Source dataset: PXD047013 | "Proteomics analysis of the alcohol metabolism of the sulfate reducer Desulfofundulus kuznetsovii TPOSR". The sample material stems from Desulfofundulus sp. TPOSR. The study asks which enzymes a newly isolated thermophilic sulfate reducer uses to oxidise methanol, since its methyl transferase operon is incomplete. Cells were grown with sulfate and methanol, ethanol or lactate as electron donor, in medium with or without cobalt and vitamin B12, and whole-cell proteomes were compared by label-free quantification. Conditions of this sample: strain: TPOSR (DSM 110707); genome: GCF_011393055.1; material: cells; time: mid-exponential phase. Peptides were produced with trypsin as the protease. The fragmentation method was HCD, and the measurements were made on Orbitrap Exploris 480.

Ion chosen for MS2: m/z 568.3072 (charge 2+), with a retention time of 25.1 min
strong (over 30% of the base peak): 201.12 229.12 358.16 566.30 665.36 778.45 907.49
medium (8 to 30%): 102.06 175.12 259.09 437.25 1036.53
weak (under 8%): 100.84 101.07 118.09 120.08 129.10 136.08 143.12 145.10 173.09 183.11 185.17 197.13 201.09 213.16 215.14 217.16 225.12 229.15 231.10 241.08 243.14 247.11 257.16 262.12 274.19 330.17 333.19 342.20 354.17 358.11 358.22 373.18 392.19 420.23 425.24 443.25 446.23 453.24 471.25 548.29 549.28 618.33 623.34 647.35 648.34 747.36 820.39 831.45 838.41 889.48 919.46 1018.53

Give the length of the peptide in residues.
A total of 9 residues.

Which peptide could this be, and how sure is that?
VEEIVEYVR 99%

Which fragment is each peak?
175.12,y1
274.19,y2
437.25,y3
566.30,y4
665.36,y5
333.19,y5²⁺
778.45,y6
907.49,y7
1036.53,y8
229.12,b2
358.16,b3
471.25,b4
257.16,y2-NH3
548.29,y4-H2O
647.35,y5-H2O
648.34,y5-NH3
889.48,y7-H2O
1018.53,y8-H2O
453.24,b4-H2O
201.12,a2
330.17,a3
443.25,a4
185.17,int(IV-CO)
213.16,int(IV)
215.14,int(EI-CO)
225.12,int(EI-H2O)
231.10,int(EE-CO)
241.08,int(EE-H2O)
243.14,int(EI)
259.09,int(EE)
342.20,int(EIV)
392.19,int(VEY)
102.06,imm. E
136.08,imm. Y

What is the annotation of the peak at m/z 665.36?
The ion at m/z 665.36 is y5, corresponding to the last 5 residues (VEYVR), charge 1+.

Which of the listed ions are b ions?
b2, b3 and b4.

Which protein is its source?
ATP synthase (SAMN02745219_02099, A0A1M6HU19, Desulfofundulus thermosubterraneus), residues 143 to 151.